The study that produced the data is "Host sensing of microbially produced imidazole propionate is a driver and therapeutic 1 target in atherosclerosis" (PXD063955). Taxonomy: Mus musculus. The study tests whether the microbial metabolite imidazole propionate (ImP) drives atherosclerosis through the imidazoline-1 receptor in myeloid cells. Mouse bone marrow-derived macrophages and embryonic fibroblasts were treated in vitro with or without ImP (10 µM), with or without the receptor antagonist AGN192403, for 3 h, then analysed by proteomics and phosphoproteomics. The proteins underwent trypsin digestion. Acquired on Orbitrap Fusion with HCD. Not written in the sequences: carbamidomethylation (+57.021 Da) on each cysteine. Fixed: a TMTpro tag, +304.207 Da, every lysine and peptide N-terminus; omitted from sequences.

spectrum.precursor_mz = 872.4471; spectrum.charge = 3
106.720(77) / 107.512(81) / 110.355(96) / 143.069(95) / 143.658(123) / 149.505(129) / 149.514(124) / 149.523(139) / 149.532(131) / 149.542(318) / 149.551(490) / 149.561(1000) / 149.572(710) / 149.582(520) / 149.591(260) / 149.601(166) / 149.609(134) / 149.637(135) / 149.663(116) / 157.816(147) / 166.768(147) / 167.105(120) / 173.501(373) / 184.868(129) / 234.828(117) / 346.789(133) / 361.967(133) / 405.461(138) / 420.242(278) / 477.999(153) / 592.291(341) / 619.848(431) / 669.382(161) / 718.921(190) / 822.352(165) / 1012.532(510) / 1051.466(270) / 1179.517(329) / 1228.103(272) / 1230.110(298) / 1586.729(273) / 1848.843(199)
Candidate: DGN(+0.98)KVDVVGATQGQAGSCSR
Probability: 90%
Chemical formula: C94[13C]14H181N29[15N]4O39S
Calculated mass: 2614.3266 Da
Error: -2.7 ppm
Bond coverage: 7 of 19
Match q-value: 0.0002
Protein's organism: Mus musculus
Precursor neutral mass: 2614.319 Da
Peak assignments: 822.35 is y8 | 1051.47 is y10 | 1179.52 is y12 | 1012.53 is y17^2+ | 420.24 is b1 | 592.29 is b3 | 619.85 is b6^2+ | 669.38 is b7^2+ | 718.92 is b8^2+